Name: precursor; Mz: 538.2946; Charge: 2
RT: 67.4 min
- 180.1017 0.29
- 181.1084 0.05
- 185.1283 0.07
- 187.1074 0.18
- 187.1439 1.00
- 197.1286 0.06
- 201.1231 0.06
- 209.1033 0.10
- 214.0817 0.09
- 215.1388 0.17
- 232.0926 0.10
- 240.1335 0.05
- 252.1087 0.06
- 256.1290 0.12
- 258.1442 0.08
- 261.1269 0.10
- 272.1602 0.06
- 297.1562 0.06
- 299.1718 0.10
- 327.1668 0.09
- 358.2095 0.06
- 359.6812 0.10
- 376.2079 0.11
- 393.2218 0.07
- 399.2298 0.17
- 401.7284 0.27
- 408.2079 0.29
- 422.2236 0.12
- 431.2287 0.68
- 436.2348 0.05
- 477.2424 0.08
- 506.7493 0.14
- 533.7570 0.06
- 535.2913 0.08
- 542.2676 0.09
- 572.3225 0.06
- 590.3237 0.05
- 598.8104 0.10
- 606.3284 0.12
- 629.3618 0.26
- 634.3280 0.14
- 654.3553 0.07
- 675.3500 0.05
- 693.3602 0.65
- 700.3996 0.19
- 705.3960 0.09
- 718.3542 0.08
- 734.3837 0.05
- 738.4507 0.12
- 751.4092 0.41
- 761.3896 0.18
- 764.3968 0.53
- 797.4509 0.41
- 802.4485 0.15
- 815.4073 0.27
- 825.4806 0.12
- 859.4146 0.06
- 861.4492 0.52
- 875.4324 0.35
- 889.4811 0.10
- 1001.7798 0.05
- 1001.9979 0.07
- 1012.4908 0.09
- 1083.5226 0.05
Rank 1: TLPASALM(ox)QK
ID confidence: very strong, 99%
Molecular formula: C46H82N12O15S | Calculated monoisotopic mass: 1074.5743 Da | Intensity explained: 51% | Backbone bonds with an ion: 5 of 9 | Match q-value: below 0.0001 | Protein match: CBS domain protein (CT2044, Q8KAV7) | Protein positions: 9-18 | Protein's organism: Chlorobaculum tepidum | Measured neutral mass: 1074.575 Da
Assignments: 187.1439 is a(2); 197.1286 is b(2)-H2O; 215.1388 is b(2); 256.1290 is internal PAS; 258.1442 is y(2)-NH3; 272.1602 is internal SAL; 327.1668 is internal PASA; 358.2095 is y(3)-CH4SO; 399.2298 is y(8)-CH4SO++; 422.2236 is y(8)-H2O++; 431.2287 is y(8)++; 535.2913 is y(4); 606.3284 is y(5); 629.3618 is y(6)-CH4SO; 675.3500 is y(6)-H2O; 693.3602 is y(6); 700.3996 is y(7)-CH4SO; 764.3968 is y(7); 797.4509 is y(8)-CH4SO; 861.4492 is y(8)

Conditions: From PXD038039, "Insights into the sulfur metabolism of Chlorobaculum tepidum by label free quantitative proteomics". Species: Chlorobaculum tepidum TLS. Sample conditions: material: whole cell lysate; time: 20 hours post incubation. The protease used was trypsin. Acquired with HCD fragmentation.